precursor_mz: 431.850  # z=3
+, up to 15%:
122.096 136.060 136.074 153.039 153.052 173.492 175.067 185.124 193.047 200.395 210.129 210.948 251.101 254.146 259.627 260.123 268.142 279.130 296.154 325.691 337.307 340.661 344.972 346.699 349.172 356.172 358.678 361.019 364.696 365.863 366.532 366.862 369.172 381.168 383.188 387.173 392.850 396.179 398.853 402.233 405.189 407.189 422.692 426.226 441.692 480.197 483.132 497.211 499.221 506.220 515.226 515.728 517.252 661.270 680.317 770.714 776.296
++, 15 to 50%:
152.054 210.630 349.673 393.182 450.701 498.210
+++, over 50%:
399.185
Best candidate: ER[Label:13C(6)15N(4)]SDYDR[Label:13C(6)15N(4)]S[Phospho]R[Label:13C(6)15N(4)]
Reliability: secure
Modifications: a heavy SILAC label on R2, a heavy SILAC label on R7, phosphorylation on S8 and a heavy SILAC label on R9
Chemical formula: C28[13C]18H75N6[15N]12O22P
Taxon: Homo sapiens
Assignments: 399.185 is parent-H3PO4+++; 349.673 is y5-H3PO4++; 210.630 is y3-H3PO4++; 498.210 is b4+; 450.701 is y7-H3PO4++; 136.074 is immonium Y; 480.197 is b4-H2O+; 776.296 is b6+; 185.124 is y1+; 369.172 is internal R[Label:13C(6)15N(4)]SD; 499.221 is b4+ M+1; 506.220 is b8-H3PO4++; 383.188 is b3+; 407.189 is y6-H3PO4++; 279.130 is b2-NH3+; 296.154 is b2+; 268.142 is y4-H3PO4++; 254.146 is y2-H3PO4+; 661.270 is b5+; 251.101 is y3-NH3++

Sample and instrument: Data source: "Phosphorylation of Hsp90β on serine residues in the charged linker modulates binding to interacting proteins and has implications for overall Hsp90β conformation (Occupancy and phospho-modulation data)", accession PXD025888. Organism(s): Homo sapiens. Instrument of acquisition: Orbitrap Fusion.